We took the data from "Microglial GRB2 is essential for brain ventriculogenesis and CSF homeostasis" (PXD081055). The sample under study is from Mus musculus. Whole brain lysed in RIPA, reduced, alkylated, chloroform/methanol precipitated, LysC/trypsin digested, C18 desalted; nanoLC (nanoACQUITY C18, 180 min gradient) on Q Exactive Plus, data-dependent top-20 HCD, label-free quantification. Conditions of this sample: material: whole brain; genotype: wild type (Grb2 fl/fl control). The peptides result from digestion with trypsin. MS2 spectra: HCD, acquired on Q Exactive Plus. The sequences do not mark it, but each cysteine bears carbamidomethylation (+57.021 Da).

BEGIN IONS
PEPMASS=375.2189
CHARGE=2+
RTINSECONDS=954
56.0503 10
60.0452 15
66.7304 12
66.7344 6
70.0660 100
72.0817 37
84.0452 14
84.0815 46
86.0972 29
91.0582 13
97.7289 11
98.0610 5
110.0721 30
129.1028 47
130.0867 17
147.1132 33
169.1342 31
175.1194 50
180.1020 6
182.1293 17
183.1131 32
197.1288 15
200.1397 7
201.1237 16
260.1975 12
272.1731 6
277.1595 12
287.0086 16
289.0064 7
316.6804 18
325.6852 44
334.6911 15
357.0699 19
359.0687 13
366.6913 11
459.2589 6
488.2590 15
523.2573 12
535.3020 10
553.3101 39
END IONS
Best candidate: VPPATHK, moderate, 80%; none of these, very weak, 20%
Explained peaks: {"y1": 147.1132, "y5": 553.3101, "y5++": 277.1595, "y6++": 325.6852, "b2": 197.1288, "y1-H2O": 129.1028, "y1-NH3": 130.0867, "y5-H2O": 535.3020, "y6-H2O++": 316.6804, "a2": 169.1342, "immonium P": 70.0660, "immonium V": 72.0817, "immonium K-NH3": 84.0815, "immonium H": 110.0721}